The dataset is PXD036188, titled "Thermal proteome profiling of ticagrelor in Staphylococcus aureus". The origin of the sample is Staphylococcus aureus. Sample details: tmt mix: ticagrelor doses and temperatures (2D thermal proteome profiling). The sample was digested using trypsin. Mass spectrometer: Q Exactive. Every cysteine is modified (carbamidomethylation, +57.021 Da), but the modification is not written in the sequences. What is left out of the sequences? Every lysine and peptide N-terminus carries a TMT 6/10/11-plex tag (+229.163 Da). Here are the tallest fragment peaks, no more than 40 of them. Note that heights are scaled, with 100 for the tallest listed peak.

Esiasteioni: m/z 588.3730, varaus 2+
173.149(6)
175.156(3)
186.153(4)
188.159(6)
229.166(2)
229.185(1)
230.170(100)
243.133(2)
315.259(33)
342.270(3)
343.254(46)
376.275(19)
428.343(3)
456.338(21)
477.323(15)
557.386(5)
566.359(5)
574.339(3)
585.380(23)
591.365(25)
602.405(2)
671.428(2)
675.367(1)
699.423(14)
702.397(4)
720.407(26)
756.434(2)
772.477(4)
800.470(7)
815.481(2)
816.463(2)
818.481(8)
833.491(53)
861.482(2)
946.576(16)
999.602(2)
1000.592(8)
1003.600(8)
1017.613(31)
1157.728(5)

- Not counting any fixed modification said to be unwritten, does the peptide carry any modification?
  No, none to report.

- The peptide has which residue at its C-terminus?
  Lysine (K).

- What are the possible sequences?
  1. IIEGASK	very likely, 90%

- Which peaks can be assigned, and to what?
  {"230.170": "tag ion", "243.133": "int IE", "315.259": "a1", "343.254": "b1", "376.275": "y1", "428.343": "a2", "456.338": "b2", "557.386": "a3", "574.339": "y4-NH3", "585.380": "b3", "591.365": "y4", "702.397": "y5-H2O", "720.407": "y5", "772.477": "a6", "800.470": "b6", "815.481": "y6-H2O", "816.463": "y6-NH3", "833.491": "y6"}

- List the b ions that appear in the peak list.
  b1, b2, b3 and b6.

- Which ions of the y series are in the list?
  y1, y4, y5 and y6.

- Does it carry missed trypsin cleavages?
  Missed sites: 0.